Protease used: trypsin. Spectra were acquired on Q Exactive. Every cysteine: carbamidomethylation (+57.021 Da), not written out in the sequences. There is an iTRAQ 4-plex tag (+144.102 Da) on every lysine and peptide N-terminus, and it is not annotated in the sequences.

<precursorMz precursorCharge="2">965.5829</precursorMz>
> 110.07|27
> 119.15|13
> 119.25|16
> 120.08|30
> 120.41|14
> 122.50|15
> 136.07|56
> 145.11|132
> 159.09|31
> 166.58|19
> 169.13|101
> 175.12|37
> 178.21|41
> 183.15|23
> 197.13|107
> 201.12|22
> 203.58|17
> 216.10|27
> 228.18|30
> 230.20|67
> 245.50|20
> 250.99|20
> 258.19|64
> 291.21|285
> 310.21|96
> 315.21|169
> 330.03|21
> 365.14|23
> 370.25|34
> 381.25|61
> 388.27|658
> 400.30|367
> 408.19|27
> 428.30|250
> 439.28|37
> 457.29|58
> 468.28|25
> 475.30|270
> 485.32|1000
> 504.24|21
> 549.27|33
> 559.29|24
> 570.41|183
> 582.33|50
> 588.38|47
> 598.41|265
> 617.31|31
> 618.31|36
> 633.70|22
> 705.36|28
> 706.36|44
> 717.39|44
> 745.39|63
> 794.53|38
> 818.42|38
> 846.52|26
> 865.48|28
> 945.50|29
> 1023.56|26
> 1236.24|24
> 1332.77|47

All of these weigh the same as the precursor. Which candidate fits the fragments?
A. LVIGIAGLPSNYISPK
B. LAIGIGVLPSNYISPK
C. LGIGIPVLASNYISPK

C; LGIGIPVLASNYISPK. Ion matches (b and y): 6 for A, 6 for B and 13 for C.

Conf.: very high, 99%
Annotated peaks: b4 485.32 | y2 388.27 | a3 400.30 | y1 291.21 | y3 475.30 | b5 598.41 | b3 428.30 | a5 570.41 | b2 315.21 | tag ion 145.11 | int. PV 197.13 | int. PV-CO 169.13 | int. IPV 310.21 | a1 230.20 | b1 258.19 | int. IGIP 381.25 | y3-H2O 457.29 | imm(Y) 136.07 | int. PVLASN 582.33 | y11 1332.77 | y4 588.38 | b7 794.53 | y6 865.48 | y8 1023.56 | int. PVLAS 468.28 | int. SNY 365.14 | int. IS 201.12